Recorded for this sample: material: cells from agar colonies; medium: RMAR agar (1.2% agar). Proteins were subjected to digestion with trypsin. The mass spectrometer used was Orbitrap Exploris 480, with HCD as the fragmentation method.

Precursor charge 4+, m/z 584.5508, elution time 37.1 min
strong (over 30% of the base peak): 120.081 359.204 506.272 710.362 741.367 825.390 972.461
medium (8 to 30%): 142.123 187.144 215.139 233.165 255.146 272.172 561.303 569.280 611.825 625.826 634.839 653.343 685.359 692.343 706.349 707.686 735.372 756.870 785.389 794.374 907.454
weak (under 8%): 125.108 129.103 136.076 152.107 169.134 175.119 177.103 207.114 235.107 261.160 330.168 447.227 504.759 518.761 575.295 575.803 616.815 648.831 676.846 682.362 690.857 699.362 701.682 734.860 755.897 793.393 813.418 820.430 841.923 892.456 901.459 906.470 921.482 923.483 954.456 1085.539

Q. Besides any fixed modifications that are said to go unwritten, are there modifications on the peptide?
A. No.

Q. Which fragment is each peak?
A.
175.119 y1 +R
272.172 y2 +P
359.204 y3 +S
506.272 y4 +F
653.343 y5 +F
710.362 y6 +G
825.390 y7 +D
972.461 y8 +F
1085.539 y9 +L
707.686 y18(3+)
741.367 y19(3+) +T
215.139 b2 +LT
906.470 b8
561.303 b10(2+) +KS
625.826 b11(2+) +E
682.362 b12(2+) +L
755.897 b13(2+) +F
813.418 b14(2+) +D
841.923 b15(2+) +G
255.146 y2-17
954.456 y8-18
706.349 y12-18(2+)
616.815 b11-18(2+)
187.144 a2
207.114 int FS-28
233.165 int LF-28
235.107 int FS
261.160 int LF
330.168 int SEL
120.081 immonium F
136.076 immonium Y

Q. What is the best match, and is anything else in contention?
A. LTGSLRYDKSELFDGFFSPR 99%

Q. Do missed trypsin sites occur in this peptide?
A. Missed cleavages: 2; C-terminal to R6 and K9.

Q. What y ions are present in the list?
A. y1, y2, y3, y4, y5, y6, y7, y8, y9, y18 and y19.

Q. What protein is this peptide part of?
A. TonB-dependent receptor (Celly_1047, F0RES1, Cellulophaga lytica), residues 590 to 609.